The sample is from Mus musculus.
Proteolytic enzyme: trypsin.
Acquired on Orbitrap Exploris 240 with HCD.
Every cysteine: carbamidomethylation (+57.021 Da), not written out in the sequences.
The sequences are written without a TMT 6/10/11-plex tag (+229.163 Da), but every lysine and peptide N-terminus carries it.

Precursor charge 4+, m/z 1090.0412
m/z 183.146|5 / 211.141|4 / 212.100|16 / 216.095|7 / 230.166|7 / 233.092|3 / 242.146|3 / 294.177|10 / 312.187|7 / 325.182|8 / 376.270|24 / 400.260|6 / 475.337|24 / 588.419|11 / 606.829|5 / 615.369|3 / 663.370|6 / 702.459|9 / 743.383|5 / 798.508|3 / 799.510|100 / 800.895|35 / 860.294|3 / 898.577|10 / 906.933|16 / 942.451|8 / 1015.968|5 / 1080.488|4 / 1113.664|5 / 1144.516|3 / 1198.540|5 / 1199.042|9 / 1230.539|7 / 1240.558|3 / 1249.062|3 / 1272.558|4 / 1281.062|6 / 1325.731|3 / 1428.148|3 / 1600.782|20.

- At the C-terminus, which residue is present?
  Lysine, i.e. K.

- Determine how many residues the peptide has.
  34 residues long.

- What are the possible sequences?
  #1 QTRPVQSWLCDPDAM(ox)EQGDTPLTMLQSQVPNIVK	99%

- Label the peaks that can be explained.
  376.27 is y1; 475.34 is y2; 588.42 is y3; 702.46 is y4; 799.51 is y5; 400.26 is y5^2; 898.58 is y6; 1113.66 is y8; 615.37 is b3; 606.83 is b8^2; 1325.73 is b9; 663.37 is b9^2; 743.38 is b10^2; 1600.78 is b11; 800.90 is b11^2; 906.93 is b13^2; 942.45 is b14^2; 1015.97 is b15^2; 1080.49 is b16^2; 1144.52 is b17^2; 1230.54 is b19^2; 1281.06 is b20^2; 1272.56 is b20-NH3^2; 1428.15 is b23-NH3^2; 183.15 is PL-CO internal; 211.14 is PL internal; 212.10 is PN internal; 216.10 is QS internal; 233.09 is TM internal; 242.15 is LQ internal; 294.18 is TPL-H2O internal; 312.19 is TPL internal; 325.18 is PVQ internal; 230.17 is intact tag

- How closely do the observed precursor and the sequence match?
  The error is -13.8 ppm relative to the theoretical m/z of 1090.0562.

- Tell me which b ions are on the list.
  b3, b8, b9, b10, b11, b13, b14, b15, b16, b17, b19 and b20.

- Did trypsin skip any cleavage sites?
  None were missed.

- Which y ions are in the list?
  y1, y2, y3, y4, y5, y6 and y8.